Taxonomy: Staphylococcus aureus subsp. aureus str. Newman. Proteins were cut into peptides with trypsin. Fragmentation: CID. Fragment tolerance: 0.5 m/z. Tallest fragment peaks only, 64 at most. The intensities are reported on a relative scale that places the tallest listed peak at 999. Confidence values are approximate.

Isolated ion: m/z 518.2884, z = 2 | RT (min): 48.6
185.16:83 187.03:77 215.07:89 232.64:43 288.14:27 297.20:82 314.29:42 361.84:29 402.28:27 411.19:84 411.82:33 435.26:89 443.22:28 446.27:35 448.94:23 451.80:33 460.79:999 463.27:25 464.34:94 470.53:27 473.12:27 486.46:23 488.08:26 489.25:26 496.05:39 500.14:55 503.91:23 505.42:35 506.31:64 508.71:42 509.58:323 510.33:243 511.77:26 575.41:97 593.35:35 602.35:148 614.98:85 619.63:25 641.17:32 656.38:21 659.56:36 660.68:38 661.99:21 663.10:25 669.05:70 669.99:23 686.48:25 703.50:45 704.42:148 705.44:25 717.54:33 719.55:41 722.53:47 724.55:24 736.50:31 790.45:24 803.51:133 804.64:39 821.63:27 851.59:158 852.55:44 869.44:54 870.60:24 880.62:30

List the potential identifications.
#1 DVVEEIR(+10.01)R(+10.01): confident, 99%

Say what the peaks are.
y1	185.16
y3	464.34
y4	593.35
y5	722.53
y6	821.63
y6(2+)	411.19
y7(2+)	460.79
b2	215.07
b3	314.29
b4	443.22
b7	851.59
y4-18	575.41
y5-18	704.42
y6-18	803.51
a2	187.03
y4(2+) or b3-17	297.20
prec-18(2+)	509.58
y6-18+i	804.64
b7+i	852.55